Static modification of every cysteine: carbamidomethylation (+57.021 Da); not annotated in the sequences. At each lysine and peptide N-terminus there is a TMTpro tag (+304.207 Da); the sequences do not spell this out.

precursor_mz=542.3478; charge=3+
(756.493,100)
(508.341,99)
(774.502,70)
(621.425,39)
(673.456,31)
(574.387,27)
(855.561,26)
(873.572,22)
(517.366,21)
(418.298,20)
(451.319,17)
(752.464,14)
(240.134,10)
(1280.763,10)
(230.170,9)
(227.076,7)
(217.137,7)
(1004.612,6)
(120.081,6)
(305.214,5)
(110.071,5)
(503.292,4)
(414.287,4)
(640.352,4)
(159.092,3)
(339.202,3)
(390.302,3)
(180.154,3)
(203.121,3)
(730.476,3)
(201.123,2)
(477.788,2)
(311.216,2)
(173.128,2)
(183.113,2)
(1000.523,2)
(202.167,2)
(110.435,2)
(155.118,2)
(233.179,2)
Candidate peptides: {"IVGVTVMLGK": 0.99}
Formula: C62[13C]14H135N13[15N]4O18S
Precursor neutral mass: 1624.022 Da
Order not shown by the fragments: none
Fragment matches: 173.128 = int(VT-CO) | 183.113 = int(VT-H2O) | 201.123 = int(VT) | 305.214 = cleaved tag | 311.216 = y3++ | 390.302 = a1 | 418.298 = b1 | 451.319 = y1 | 508.341 = y2 | 517.366 = b2 | 574.387 = b3 | 621.425 = y3 | 673.456 = b4 | 752.464 = y4 | 756.493 = b5-H2O | 774.502 = b5 | 855.561 = b6-H2O | 873.572 = b6 | 1004.612 = b7

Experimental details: The peptides result from digestion with trypsin. Mass spectrometer used: Orbitrap Exploris 480. These are deconvoluted peaks, so an ion of higher charge, the precursor included, can appear at its 1+ m/z.